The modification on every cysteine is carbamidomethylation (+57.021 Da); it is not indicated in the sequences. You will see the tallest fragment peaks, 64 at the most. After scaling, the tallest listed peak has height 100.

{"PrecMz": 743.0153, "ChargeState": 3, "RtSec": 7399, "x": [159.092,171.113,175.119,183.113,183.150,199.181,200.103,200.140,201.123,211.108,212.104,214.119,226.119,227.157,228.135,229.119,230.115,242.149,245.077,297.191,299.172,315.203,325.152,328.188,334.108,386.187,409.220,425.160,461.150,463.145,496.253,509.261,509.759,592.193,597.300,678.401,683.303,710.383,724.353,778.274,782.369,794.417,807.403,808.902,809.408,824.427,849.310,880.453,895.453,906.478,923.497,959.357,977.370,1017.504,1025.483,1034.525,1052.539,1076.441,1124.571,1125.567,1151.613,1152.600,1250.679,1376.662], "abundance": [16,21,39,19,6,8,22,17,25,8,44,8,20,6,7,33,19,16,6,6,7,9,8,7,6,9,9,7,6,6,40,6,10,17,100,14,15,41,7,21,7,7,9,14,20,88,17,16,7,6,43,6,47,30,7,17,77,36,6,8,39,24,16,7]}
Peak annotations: y_1+ +R = 175.119, y_3+ +SF = 409.220, y_4+ +S = 496.253, y_5+ +T = 597.300, y_6+ +L = 710.383, y_7+ +N = 824.427, y_8+ +V = 923.497, y_9+ +E = 1052.539, y_10+ +V = 1151.613, y_11+ +V = 1250.679, b_3+ +MSD = 334.108, b_5+ +EE = 592.193, b_6+ +W = 778.274, b_7+ +A = 849.310, b_8+ +Q = 977.370, b_9+ +V = 1076.441, y_7-NH3+ = 807.403, y_8-NH3+ = 906.478, y_9-H2O+ = 1034.525, b_8-H2O+ = 959.357, internal AQ = 200.103, internal QV-CO = 200.140, internal VE-CO = 201.123, internal VE-H2O = 211.108, internal VN = 214.119, internal QV = 228.135, internal VE = 229.119, internal DE = 245.077, internal AQV = 299.172, internal VVE = 328.188, internal SDEE = 461.150, immonium W = 159.092
Sequence: MSDEEWAQVVEVNLTSSFR 99%
Formula: C96H147N25O34S | Calculated mass: 2226.0263 Da | Error: -1.0 ppm | Matched intensity: 67% | Bond coverage: 14 of 18 | Protein's organism: Paracoccus denitrificans

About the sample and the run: The sample was sourced from Paracoccus denitrificans PD1222. Sample conditions: strain: PD1222; material: cells; time: mid-exponential phase; extract: SDS lysate, tryptic peptides (SP3). Protein digestion was performed with trypsin. Instrument = Q Exactive.